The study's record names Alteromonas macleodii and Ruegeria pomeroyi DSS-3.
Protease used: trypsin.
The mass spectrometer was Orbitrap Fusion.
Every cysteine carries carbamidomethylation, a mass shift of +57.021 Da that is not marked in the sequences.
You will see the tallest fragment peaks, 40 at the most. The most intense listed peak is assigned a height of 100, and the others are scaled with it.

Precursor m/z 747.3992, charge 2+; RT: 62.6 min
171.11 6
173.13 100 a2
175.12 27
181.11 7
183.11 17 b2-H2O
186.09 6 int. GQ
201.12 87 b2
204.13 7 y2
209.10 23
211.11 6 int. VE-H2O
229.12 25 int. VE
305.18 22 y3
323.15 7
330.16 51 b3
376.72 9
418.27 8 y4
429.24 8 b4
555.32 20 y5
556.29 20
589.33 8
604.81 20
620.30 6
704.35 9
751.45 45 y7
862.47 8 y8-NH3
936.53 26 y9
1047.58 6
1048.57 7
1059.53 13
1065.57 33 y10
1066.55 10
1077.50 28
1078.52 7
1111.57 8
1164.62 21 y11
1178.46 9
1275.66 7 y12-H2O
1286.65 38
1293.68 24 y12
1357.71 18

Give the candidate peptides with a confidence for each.
TVEVEGQPVHLTGK
How sure: 0.99

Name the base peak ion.
m/z 173.13 is a2: the first 2 residues (TV), charge 1+, minus CO.

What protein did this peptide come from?
DNA-binding response regulator CtrA (ctrA, Q5LST7, Ruegeria pomeroyi), residues 140 to 153.